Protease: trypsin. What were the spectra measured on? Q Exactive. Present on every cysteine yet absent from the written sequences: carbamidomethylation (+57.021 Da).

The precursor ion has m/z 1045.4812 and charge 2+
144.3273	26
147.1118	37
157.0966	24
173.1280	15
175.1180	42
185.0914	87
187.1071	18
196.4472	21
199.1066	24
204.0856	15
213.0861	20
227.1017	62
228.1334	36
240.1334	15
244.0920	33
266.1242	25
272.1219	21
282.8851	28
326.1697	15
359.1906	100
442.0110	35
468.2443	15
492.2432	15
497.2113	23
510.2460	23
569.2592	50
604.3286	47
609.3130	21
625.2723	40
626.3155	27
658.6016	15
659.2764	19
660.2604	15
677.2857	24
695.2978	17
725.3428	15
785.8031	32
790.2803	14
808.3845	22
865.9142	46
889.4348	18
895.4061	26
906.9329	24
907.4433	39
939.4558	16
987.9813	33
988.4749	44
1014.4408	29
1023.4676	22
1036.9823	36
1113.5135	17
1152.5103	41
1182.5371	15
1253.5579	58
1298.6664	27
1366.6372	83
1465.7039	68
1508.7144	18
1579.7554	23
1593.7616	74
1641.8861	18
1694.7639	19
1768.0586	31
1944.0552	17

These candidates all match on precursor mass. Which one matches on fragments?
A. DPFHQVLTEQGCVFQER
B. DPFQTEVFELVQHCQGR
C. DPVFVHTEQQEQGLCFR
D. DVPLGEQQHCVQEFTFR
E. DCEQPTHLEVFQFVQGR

A, namely DPFHQVLTEQGCVFQER.

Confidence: 0.90
Peak annotations: 175.1180: y1, 185.0914: a2, 213.0861: b2, 497.2113: b4, 510.2460: internal PFHQ, 609.3130: internal PFHQV, 625.2723: b5, 865.9142: y14 2+, 895.4061: y7, 939.4558: y15 2+, 987.9813: y16 2+, 988.4749: y16 2+ 13C, 1023.4676: y8, 1036.9823: precursor-NH3 2+, 1152.5103: y9, 1253.5579: y10, 1366.6372: y11, 1465.7039: y12, 1593.7616: y13